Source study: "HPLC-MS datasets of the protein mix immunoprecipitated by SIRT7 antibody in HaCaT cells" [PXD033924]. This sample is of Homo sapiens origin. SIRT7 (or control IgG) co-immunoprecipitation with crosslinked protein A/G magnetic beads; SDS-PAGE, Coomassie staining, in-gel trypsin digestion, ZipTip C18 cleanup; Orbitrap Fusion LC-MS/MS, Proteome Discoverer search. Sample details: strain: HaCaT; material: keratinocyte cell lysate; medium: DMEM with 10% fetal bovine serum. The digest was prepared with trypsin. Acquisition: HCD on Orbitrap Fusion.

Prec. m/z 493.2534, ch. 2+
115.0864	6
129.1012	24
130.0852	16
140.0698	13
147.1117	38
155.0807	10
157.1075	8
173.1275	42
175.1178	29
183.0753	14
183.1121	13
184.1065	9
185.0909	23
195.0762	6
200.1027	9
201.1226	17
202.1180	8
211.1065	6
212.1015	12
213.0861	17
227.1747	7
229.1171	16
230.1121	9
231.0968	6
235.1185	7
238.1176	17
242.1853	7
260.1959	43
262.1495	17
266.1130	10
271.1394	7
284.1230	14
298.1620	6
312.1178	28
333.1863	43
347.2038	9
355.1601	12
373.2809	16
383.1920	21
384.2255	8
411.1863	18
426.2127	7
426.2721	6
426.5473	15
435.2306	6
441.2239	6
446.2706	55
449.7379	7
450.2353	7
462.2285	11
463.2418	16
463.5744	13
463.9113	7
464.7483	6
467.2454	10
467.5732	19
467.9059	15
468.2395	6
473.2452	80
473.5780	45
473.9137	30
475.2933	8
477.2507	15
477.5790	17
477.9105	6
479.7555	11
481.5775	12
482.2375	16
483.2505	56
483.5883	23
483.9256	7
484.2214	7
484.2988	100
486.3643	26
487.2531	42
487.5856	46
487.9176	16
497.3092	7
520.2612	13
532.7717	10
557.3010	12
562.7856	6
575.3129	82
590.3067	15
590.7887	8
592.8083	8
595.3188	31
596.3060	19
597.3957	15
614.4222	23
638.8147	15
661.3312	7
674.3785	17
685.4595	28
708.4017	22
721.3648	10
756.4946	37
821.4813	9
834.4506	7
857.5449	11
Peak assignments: a2 155.08, y1-H2O 157.11, y1 175.12, b2 183.08, y2 262.15, a3 284.12, b3 312.12, y3 333.19, a4 383.19, b4 411.19, y4 446.27, y5-H2O 557.30, y5 575.31, y6 674.38
Best candidate: [Gln->pyro-Glu]-QAEVELASR
Confidence in the match: very high, 99%
Lower-ranked matches: nothing close
Mods: cyclisation to pyroglutamate on the N-terminus | Molecular formula: C41H68N12O16 | Mass error: +4.7 ppm | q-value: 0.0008 | Protein: Plectin (PLEC, Q15149) | Residues: 1649-1657 | Species: Homo sapiens | Stretches of unproven order: Q1-A2
Probably mixed in: QTAAQLILK (2+), giving y1 147.11, b2 230.11, y2 260.20, y3 373.28, y4 486.36, y5 614.42, y6 685.46, y7 756.49, y8 857.54